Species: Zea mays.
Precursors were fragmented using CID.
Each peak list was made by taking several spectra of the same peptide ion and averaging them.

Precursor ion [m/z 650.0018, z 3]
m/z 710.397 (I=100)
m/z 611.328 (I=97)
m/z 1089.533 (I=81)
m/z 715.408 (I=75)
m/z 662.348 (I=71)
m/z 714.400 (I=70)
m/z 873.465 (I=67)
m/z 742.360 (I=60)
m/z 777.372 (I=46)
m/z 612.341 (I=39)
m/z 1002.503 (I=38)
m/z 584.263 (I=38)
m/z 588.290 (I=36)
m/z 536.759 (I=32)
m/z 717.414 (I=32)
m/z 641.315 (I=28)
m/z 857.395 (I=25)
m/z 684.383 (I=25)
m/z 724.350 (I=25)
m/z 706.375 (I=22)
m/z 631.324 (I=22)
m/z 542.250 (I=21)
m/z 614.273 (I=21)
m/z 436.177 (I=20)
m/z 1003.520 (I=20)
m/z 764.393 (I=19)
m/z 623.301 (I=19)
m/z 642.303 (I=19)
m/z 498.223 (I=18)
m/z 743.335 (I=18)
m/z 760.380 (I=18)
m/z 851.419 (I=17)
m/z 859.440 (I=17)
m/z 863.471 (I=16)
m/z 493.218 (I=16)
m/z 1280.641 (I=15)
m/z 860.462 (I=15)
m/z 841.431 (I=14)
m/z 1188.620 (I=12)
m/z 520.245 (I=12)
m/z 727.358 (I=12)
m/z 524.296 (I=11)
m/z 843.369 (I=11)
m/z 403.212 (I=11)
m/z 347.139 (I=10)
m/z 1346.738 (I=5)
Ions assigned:
524.296 y4
611.328 y5 +S
710.397 y6 +V
873.465 y7 +Y
1002.503 y8 +E
1089.533 y9 +S
1188.620 y10 +V
403.212 b4
588.290 b6 +NA
760.380 b8 +AT
859.440 b9 +V
536.759 y9-NH3(2+)
764.393 y14-H2O(2+)
641.315 b7-H2O
642.303 b7-NH3
742.360 b8-H2O
743.335 b8-NH3
841.431 b9-H2O
612.341 y5 M+1
1003.520 y8 M+1
First choice: TVTTNAATVSEYVSYLTK [very high]
Modifications: none | Cleavages seen: 9 of 17 | Order not shown by the fragments: T1-T4, N5-A6, A7-T8, Y15-K18